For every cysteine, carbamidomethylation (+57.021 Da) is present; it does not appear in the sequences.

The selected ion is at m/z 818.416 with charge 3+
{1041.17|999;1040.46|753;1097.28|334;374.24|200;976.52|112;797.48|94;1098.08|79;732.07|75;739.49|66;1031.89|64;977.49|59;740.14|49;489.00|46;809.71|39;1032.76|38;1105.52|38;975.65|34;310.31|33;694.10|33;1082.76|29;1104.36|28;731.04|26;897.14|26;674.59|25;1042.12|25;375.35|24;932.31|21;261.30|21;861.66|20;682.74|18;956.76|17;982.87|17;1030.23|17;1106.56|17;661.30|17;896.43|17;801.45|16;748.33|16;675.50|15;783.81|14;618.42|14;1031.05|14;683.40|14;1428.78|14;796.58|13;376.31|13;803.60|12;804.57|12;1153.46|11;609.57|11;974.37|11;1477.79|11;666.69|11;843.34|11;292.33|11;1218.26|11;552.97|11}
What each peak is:
261.30,b2
374.24,b3
375.35,b3 M+1
489.00,y9++
694.10,y19+++
732.07,y20+++
739.49,b13++
976.52,y9
977.49,y9 M+1
1040.46,y19++
1097.28,y20++
1105.52,y10
1106.56,y10 M+1
1477.79,b13
Shortlist:
- M[Oxidation]IIPANINHTNLEPMCIGIASK: 0.90
PTMs: oxidation on M1 | Elemental formula: C105H177N29O32S3 | Theoretical neutral mass: 2452.2277 Da | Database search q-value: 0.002 | Neutral mass: 2452.226 Da

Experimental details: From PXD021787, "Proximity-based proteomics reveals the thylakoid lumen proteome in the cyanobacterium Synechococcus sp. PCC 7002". The study's record names Synechococcus sp. and Picosynechococcus sp. PCC 7002. The peptides result from digestion with trypsin. The mass spectrometer was Q Exactive HF-X. The fragment scans are low resolution (about ±0.5 m/z).